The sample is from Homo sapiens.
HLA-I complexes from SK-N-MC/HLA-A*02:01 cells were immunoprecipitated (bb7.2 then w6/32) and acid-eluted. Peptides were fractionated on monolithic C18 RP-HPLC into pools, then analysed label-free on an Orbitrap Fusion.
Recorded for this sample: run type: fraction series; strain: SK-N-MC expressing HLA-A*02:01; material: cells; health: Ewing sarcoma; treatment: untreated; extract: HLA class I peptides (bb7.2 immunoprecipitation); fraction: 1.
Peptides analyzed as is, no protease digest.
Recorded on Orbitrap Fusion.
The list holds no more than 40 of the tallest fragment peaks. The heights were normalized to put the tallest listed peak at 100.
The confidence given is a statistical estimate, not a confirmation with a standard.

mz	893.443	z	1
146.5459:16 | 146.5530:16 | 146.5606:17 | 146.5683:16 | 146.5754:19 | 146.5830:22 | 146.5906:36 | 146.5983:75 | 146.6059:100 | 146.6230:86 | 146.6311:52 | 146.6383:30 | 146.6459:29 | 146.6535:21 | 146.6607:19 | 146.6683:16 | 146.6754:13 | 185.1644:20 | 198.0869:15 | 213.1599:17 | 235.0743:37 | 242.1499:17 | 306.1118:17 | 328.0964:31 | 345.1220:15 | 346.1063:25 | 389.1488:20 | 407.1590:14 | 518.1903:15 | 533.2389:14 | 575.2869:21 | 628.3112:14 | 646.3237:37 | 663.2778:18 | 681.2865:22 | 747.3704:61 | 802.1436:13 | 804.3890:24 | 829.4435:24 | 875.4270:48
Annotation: 681.2865 [y7]; 213.1599 [b2]; 575.2869 [b5]; 646.3237 [b6]; 747.3704 [b7]; 804.3890 [b8]; 663.2778 [y7-H2O]; 628.3112 [b6-H2O]; 185.1644 [a2]; 829.4435 [prec-CH4SO]; 875.4270 [prec-H2O]; 306.1118 [internal SM[+15.9949]A]; 407.1590 [internal SM[+15.9949]AT]
Call: VLQSM[+15.9949]ATGA
Reliability: near certain
PTMs: oxidation on M5
Chemical formula: C36H64N10O14S
Calculated monoisotopic mass: 892.4324 Da
Intensity explained: 30%
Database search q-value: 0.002
Species: Homo sapiens
Precursor neutral mass: 892.436 Da